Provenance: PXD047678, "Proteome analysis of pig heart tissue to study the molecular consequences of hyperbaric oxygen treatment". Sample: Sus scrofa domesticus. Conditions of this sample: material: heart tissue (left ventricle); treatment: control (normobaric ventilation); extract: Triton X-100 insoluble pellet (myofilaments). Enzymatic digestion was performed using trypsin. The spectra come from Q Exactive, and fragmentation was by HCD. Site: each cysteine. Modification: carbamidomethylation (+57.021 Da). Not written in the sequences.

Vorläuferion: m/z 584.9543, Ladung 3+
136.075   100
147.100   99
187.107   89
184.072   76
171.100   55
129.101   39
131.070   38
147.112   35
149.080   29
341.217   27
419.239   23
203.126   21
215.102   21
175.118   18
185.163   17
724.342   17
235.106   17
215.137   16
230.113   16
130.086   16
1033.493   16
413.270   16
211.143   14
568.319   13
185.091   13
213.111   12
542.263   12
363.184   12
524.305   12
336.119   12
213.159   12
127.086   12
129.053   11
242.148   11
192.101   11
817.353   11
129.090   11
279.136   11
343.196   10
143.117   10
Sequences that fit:
1. DVYTAGIATHFVDSEK - 90%
PTMs: none | Formula: C78H117N19O27 | Monoisotopic mass: 1751.8366 Da | Precursor error: +2.5 ppm | Share of listed intensity explained: 38% | Bonds covered: 5 of 15 | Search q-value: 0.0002 | Observed mass: 1751.841 Da | Stretches of unproven order: D1-V2, Y3-I7, A8-H10, F11-D13, S14-E15
Fragment ions: imm(Y) 136.075, a2 187.107, y1-H2O 129.101, y1 147.112, b2 215.102, y6 724.342, TAG internal 230.113, y1-NH3 130.086, y9 1033.493, y3 363.184, AGI internal 242.148, TAGI internal 343.196